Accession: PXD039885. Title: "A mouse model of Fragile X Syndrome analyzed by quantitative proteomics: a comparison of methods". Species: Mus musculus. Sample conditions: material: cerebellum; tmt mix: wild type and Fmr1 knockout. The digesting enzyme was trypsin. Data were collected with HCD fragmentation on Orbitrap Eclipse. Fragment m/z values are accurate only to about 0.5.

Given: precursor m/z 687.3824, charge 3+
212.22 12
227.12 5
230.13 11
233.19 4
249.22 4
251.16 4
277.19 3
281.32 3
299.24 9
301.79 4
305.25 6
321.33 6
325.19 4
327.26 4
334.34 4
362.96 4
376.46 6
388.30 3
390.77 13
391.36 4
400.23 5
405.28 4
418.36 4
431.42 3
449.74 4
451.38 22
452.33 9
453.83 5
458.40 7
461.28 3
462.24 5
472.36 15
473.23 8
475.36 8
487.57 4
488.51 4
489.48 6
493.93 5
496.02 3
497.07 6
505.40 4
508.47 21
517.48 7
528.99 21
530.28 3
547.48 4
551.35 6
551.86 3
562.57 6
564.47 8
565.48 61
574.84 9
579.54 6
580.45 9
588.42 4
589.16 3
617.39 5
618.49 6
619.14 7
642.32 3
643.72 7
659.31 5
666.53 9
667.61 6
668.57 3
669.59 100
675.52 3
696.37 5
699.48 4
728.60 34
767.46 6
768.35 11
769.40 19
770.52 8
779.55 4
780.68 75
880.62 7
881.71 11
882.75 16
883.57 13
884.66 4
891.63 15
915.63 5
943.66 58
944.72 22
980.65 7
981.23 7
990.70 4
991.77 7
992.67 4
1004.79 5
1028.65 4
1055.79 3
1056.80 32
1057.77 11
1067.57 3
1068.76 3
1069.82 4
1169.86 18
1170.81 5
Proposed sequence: (+304.21)-FVNDYILYYGGK(+304.21) (near certain)
Mods: a TMTpro tag on the N-terminus and a TMTpro tag on K12; Molecular formula: C87[13C]14H148N16[15N]4O25; Calculated mass: 2059.1276 Da; Precursor error: -1.1 ppm; Bond coverage: 8 of 11; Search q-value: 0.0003; Stretches of unproven order: F1-D4
Fragment matches:
mz,ion
451.38,y1
452.33,y1 13C
472.36,b5^2+
508.47,y2
528.99,b6^2+
547.48,y3-H2O
565.48,y3
728.60,y4
768.35,b10-H2O^2+
780.68,b4
891.63,y5
943.66,b5
944.72,b5 13C
1004.79,y6
1056.80,b6
1057.77,b6 13C
1169.86,b7
1170.81,b7 13C